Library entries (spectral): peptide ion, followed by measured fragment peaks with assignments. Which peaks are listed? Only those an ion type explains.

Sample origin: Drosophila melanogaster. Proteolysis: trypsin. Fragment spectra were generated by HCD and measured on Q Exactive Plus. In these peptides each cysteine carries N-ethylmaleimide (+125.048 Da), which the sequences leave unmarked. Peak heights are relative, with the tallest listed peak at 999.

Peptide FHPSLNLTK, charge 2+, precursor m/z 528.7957
74.0608 40 "imm(T)"
84.0815 93 "imm(K-NH3)"
86.0971 230 "imm(L/I)"
110.0717 162 "imm(H)"
120.0811 68 "imm(F)"
129.1025 131 "y1-H2O"
130.0865 51 "y1-NH3"
147.1128 84 "y1"
248.1603 20 "y2"
257.1397 264 "a2"
285.1347 999 "b2"
386.7317 31 "y7++"
412.2188 65 "internal PSLN"
446.2576 40 "y8-H2O++"
455.2620 86 "y8++"
475.2881 33 "y4"
525.3033 56 "internal PSLNL"
588.3727 29 "y5"
626.3515 35 "internal PSLNLT"
675.4044 32 "y6"
754.4493 45 "y7-H2O"
772.4564 929 "y7"
Chance of being right: 0.99

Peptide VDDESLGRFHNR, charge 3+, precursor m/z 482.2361
110.0717 83 "imm(H)"
120.0811 71 "imm(F)"
158.0926 172 "y1-NH3"
175.1190 144 "y1"
187.1081 126 "a2"
215.1027 121 "b2"
289.1618 124 "y2"
493.7679 183 "y8++"
549.2828 60 "y9-H2O++"
558.2896 272 "y9++"
607.2919 60 "y10-NH3++"
615.8027 601 "y10++"
664.3173 74 "y11-H2O++"
664.8051 130 "y11-NH3++"
673.3163 999 "y11++"
Chance of being right: 0.99

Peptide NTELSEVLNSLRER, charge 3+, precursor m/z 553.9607
175.1192 198 "y1"
188.1031 154 "a2"
198.0873 89 "b2-H2O"
216.0981 243 "b2"
444.2554 105 "y7++"
493.7909 200 "y8++"
547.9562 145 "precursor-H2O+++"
548.2888 161 "precursor-NH3+++"
558.3124 246 "y9++"
601.8284 783 "y10++"
658.3702 999 "y11++"
713.8870 166 "y12-H2O++"
722.8915 858 "y12++"
773.4156 96 "y13++"
Chance of being right: 0.99

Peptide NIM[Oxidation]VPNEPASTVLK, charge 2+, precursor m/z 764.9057
129.1026 36 "y1-H2O"
147.1130 28 "y1"
200.1396 203 "a2"
219.1164 162 "internal M[Oxidation]V-CO"
228.1344 150 "b2"
247.1113 128 "internal M[Oxidation]V"
260.1969 36 "y2"
311.1714 41 "b3-CH4SO"
357.1576 22 "b3-H2O"
358.1442 25 "b3-NH3"
360.1943 24 "internal IM[Oxidation]V"
375.1700 706 "b3"
446.2439 56 "a4"
474.2384 133 "b4"
528.2910 127 "y10++"
715.4356 141 "y7"
732.9041 55 "precursor-CH4SO++"
844.4761 22 "y8"
958.5228 23 "y9"
1037.5612 31 "y10-H2O"
1055.5732 999 "y10"
1154.6421 134 "y11"
1301.6796 93 "y12"
Chance of being right: 0.99